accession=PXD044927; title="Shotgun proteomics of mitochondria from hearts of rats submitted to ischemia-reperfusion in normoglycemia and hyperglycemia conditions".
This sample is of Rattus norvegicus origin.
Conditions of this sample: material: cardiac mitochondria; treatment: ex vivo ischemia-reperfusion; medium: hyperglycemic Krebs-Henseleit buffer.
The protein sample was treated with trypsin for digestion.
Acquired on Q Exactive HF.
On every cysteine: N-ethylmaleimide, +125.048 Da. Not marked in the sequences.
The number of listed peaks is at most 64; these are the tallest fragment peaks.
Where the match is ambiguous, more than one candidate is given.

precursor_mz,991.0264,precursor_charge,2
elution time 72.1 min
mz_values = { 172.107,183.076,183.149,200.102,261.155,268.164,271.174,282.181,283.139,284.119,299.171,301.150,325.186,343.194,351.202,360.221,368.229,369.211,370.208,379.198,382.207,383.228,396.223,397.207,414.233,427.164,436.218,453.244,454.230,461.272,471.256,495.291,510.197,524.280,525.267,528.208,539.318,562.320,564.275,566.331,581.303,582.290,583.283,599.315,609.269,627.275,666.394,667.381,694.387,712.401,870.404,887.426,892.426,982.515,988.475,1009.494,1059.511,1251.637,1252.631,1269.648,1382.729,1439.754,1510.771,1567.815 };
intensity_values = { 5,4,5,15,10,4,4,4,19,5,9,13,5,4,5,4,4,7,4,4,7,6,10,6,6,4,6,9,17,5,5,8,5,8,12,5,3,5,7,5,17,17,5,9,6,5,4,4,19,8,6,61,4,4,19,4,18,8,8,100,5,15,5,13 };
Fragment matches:
1269.648 y11+
887.426 y7+
283.139 b3-H2O+
694.387 b8-H2O+
988.475 y8+
1059.511 y9+
582.290 b7-NH3+
581.303 b7-H2O+
454.230 b5-NH3+
200.102 b2+
1439.754 y13+
1567.815 y15+
301.150 b3+
525.267 b6-NH3+
261.155 y2+
396.223 b4-H2O+
599.315 b7+
299.171 internal-LGAG
453.244 b5-H2O+
1252.631 y11-NH3+
1251.637 y11-H2O+
712.401 b8+
524.280 b6-H2O+
870.404 y7-NH3+
397.207 b4-NH3+
414.233 b4+
383.228 internal-PIAT
172.107 a2+
627.275 internal-PCTTV
471.256 b5+
461.272 y4+
562.320 y5+
1382.729 y12+
528.208 internal-TPCT
183.076 b2-NH3+
427.164 internal-TPC
268.164 internal-GLP
343.194 y3-NH3+
360.221 y3+
282.181 internal-PIA
982.515 prec-NH3++
Interpretation: QATLGAGLPIATPCTTVNK
How sure: 99%
Theoretical neutral mass: 1980.0350 Da
Precursor error: +1.6 ppm
Intensity explained: 82%
Bonds covered: 14 of 18
Precursor neutral mass: 1980.038 Da
Residues whose order the peaks leave open: Q1-A2, P9-I10, P13-C14, N18-K19